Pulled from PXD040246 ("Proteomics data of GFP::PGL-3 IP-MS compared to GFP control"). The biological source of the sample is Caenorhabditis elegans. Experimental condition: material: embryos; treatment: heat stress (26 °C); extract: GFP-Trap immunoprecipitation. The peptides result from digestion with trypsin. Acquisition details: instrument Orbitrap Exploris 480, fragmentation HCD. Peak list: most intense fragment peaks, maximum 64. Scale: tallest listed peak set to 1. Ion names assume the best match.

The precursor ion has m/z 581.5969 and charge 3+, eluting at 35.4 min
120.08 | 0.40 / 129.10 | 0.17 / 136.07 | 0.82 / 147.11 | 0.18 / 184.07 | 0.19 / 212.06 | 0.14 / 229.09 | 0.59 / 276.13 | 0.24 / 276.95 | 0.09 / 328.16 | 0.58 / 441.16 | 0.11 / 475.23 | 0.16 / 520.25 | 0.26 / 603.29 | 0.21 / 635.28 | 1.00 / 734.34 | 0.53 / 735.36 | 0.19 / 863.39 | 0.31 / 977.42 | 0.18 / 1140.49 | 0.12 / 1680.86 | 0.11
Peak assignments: 635.28 y5, 136.07 Y immonium, 229.09 b2, 328.16 b3, 734.34 y6, 120.08 F immonium, 863.39 y7, 520.25 y4, 276.13 internal FQ, 603.29 b5, 977.42 y8, 147.11 y1, 129.10 y1-H2O, 475.23 b4, 212.06 b2-NH3, 1140.49 y9
ID: NNVFQYNEVDC[Carbamidomethyl]NVK, probability 99%
Modified residues: carbamidomethylation on C11; Calculated monoisotopic mass: 1741.7730 Da; Matched intensity: 90%; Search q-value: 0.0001; From protein: RNA polymerase II-associated factor 1 homolog (pafo-1, P90783); Position in protein: 308-321; Organism: Caenorhabditis elegans; Order taken from the database: C11-V13